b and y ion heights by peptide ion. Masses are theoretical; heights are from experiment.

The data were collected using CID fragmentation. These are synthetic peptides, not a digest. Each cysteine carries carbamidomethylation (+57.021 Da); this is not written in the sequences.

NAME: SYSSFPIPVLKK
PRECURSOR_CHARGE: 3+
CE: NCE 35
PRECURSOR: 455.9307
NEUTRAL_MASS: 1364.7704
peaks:
(251.103 2600) b2;
(292.710 1300) y5++;
(338.135 200) b3;
(397.779 300) y7++;
(471.313 300) y8++;
(514.829 800) y9++;
(558.345 9999) y10++;
(584.413 1700) y5;
(639.876 300) y11++;
(669.288 300) b6

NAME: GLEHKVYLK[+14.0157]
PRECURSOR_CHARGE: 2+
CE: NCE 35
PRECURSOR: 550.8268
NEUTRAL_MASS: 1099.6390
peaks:
(161.128 400) y1;
(171.113 400) b2;
(274.213 500) y2;
(300.155 200) b3;
(401.253 9999) y6++;
(437.276 6098) y3;
(465.774 1600) y7++;
(470.766 400) b8++;
(522.316 1300) y8++;
(536.344 4099) y4;
(565.309 1300) b5;
(664.378 6098) b6;
(801.498 3601) y6;
(827.441 700) b7;
(930.541 1600) y7;
(940.525 2400) b8

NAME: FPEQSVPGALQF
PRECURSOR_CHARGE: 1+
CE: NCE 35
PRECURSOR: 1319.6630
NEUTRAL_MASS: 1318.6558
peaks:
(502.230 200) b4;
(632.340 9999) y6;
(688.330 1000) b6;
(731.409 600) y7;
(913.441 600) b9;
(946.499 200) y9;
(1026.526 1200) b10;
(1154.584 1700) b11;
(1172.595 200) y11

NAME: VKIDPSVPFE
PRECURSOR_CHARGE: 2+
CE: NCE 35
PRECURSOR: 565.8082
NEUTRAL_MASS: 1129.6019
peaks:
(228.171 200) b2;
(295.129 400) y2;
(341.255 100) b3;
(392.182 8900) y3;
(418.747 200) b8++;
(456.282 1800) b4;
(491.250 300) y4;
(492.282 400) b9++;
(553.334 200) b5;
(640.366 200) b6;
(675.335 1999) y6;
(739.435 9999) b7;
(790.362 300) y7;
(836.488 200) b8;
(903.446 500) y8;
(983.556 800) b9

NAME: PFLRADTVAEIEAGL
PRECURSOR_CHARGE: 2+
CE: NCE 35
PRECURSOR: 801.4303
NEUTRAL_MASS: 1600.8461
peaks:
(245.128 300) b2;
(260.160 400) y3;
(358.213 200) b3;
(389.203 1200) y4;
(401.216 300) b7++;
(450.751 200) b8++;
(486.269 800) b9++;
(502.287 1400) y5;
(514.314 1899) b4;
(550.790 5698) b10++;
(585.351 1000) b5;
(607.332 3000) b11++;
(631.330 4399) y6;
(671.854 8300) b12++;
(679.370 2900) y13++;
(700.378 3000) b6;
(702.367 2199) y7;
(707.372 9999) b13++;
(735.883 9301) b14++;
(752.904 400) y14++;
(900.494 6000) b8;
(902.483 600) y9;
(971.531 4199) b9;
(1017.510 200) y10;
(1088.547 200) y11;
(1100.573 7001) b10;
(1213.658 6801) b11;
(1244.648 300) y12;
(1342.700 1899) b12;
(1357.732 400) y13;
(1413.737 200) b13

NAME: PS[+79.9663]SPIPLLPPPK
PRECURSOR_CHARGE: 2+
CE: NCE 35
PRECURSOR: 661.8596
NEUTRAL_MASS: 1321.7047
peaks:
(341.218 200) y3;
(381.250 100) y7++;
(438.271 2300) y4;
(529.834 200) y10++;
(551.355 300) y5;
(562.227 600) b5;
(613.333 9999) y11++;
(761.492 1800) y7;
(885.448 500) b8;
(971.629 500) y9;
(1058.661 100) y10

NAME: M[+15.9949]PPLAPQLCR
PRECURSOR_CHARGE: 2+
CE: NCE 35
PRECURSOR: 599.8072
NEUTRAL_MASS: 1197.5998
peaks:
(245.095 500) b2;
(335.150 300) y2;
(342.148 100) b3;
(372.695 200) y6++;
(448.234 200) y3;
(455.232 800) b4;
(477.763 9999) y8++;
(526.269 2900) b5;
(673.345 5097) y5;
(744.382 2800) y6;
(751.381 100) b7;
(857.466 400) y7;
(864.465 200) b8;
(954.519 3899) y8;
(1024.495 200) b9;
(1051.572 200) y9

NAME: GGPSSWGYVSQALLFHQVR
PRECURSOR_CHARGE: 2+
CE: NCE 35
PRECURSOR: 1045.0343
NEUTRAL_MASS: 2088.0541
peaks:
(386.167 100) b5;
(402.246 1200) y3;
(539.305 4699) y4;
(572.246 300) b6;
(629.268 200) b7;
(686.373 8300) y5;
(730.904 200) y12++;
(759.415 1000) y13++;
(792.331 400) b8;
(799.457 6000) y6;
(844.415 400) b16++;
(852.454 1999) y14++;
(891.400 1100) b9;
(895.970 700) y15++;
(908.444 300) b17++;
(912.541 3899) y7;
(939.487 400) y16++;
(978.432 500) b10;
(983.578 4099) y8;
(988.013 2900) y17++;
(1016.524 500) y18++;
(1106.490 500) b11;
(1111.637 2199) y9;
(1177.527 800) b12;
(1198.669 9999) y10;
(1290.611 1000) b13;
(1297.738 4099) y11;
(1403.695 1300) b14;
(1460.801 1899) y12;
(1517.822 4499) y13;
(1550.764 1300) b15;
(1687.823 1400) b16;
(1703.902 700) y14;
(1790.934 300) y15;
(1815.881 600) b17;
(1877.966 200) y16;
(1914.950 1000) b18

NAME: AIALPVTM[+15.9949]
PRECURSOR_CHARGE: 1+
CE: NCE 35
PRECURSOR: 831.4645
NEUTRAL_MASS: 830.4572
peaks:
(267.101 900) y2;
(369.250 200) b4;
(463.222 9999) y4;
(565.371 1200) b6;
(576.306 1899) y5;
(647.343 900) y6;
(666.419 1300) b7

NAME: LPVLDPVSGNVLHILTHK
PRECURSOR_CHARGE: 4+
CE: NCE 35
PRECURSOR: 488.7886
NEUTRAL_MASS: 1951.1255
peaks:
(406.903 2424) y11+++;
(431.269 454) y7++;
(472.277 757) y13+++;
(538.324 1666) b5;
(566.335 1061) y10++;
(609.851 9999) y11++;
(613.688 303) y17+++;
(635.376 5756) b6;
(659.385 303) y12++;
(734.445 757) b7

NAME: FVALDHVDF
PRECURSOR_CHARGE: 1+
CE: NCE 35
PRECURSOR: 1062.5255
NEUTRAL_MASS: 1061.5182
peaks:
(517.241 1100) y4;
(546.292 200) b5;
(632.267 800) y5;
(683.351 3798) b6;
(745.352 900) y6;
(782.420 9999) b7;
(816.389 1700) y7;
(897.446 5600) b8;
(915.457 600) y8

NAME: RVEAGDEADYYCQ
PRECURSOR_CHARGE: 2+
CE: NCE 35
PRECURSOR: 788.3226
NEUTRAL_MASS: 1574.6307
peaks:
(256.177 200) b2;
(307.107 3501) y2;
(385.219 1000) b3;
(456.257 400) b4;
(470.170 3899) y3;
(472.209 200) b9++;
(513.278 400) b5;
(553.741 200) b10++;
(628.305 1100) b6;
(633.234 2800) y4;
(635.273 1200) b11++;
(715.288 9198) b12++;
(748.261 1999) y5;
(757.348 2300) b7;
(819.298 1000) y6;
(828.385 3100) b8;
(943.412 4799) b9;
(948.340 800) y7;
(1063.367 200) y8;
(1106.475 9301) b10;
(1120.389 400) y9;
(1191.426 1000) y10;
(1269.538 9999) b11;
(1320.469 500) y11;
(1429.569 4499) b12

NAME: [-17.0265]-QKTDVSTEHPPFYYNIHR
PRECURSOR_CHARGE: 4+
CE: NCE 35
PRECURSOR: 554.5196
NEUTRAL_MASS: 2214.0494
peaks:
(156.593 200) y2++;
(171.095 200) b3++;
(175.119 1200) y1;
(213.135 1800) y3++;
(228.608 700) b4++;
(234.794 400) y5+++;
(240.134 2500) b2;
(270.156 800) y4++;
(278.142 600) b5++;
(289.149 200) y6+++;
(312.178 3798) y2;
(337.158 500) b9+++;
(338.171 400) y7+++;
(341.182 500) b3;
(351.688 1400) y5++;
(369.509 800) b10+++;
(370.522 1100) y8+++;
(372.182 500) b7++;
(402.873 4099) y9+++;
(425.262 4099) y3;
(433.219 900) y6++;
(436.703 600) b8++;
(448.560 1300) y10+++;
(450.882 700) b12+++;
(456.209 2400) b4;
(491.574 1700) y11+++;
(505.233 4499) b9++;
(506.754 1500) y7++;
(525.256 1899) y12+++;
(539.305 7797) y4;
(559.591 200) b14+++;
(587.290 2099) y14+++;
(597.606 1000) b15+++;
(602.286 600) b11++;
(603.806 9999) y9++;
(625.632 600) y15+++;
(635.300 400) b16+++;
(642.309 800) b6;
(659.315 4499) y16+++;
(672.336 1600) y10++;
(675.820 3701) b12++;
(680.987 1100) b17+++;
(702.368 3501) y5;
(736.857 600) y11++;
(743.357 3798) b7;
(757.352 7900) b13++;
(787.381 1300) y12++;
(830.897 2800) y13++;
(838.883 1600) b14++;
(865.432 2500) y6;
(872.400 500) b8;
(880.431 2600) y14++;
(895.905 4599) b15++;
(937.945 300) y15++;
(952.447 400) b16++;
(1009.458 1300) b9;
(1012.500 400) y7;
(1052.516 100) y17++;
(1206.605 200) y9

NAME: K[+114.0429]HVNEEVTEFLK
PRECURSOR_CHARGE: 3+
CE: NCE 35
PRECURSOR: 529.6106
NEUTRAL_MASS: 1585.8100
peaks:
(240.140 100) b3++;
(260.197 300) y2;
(268.658 100) y4++;
(297.161 400) b4++;
(319.181 1000) y5++;
(361.683 900) b5++;
(368.716 1400) y6++;
(380.204 700) b2;
(407.265 1100) y3;
(426.204 7099) b6++;
(433.237 400) y7++;
(475.738 6298) b7++;
(479.272 700) b3;
(497.758 500) y8++;
(536.308 1500) y4;
(554.780 300) y9++;
(590.783 500) b9++;
(593.315 800) b4;
(604.314 700) y10++;
(637.356 9999) y5;
(664.318 900) b10++;
(672.843 400) y11++;
(720.859 1100) b11++;
(722.358 900) b5;
(736.424 8197) y6;
(851.401 1800) b6;
(865.467 700) y7;
(950.469 400) b7;
(994.509 200) y8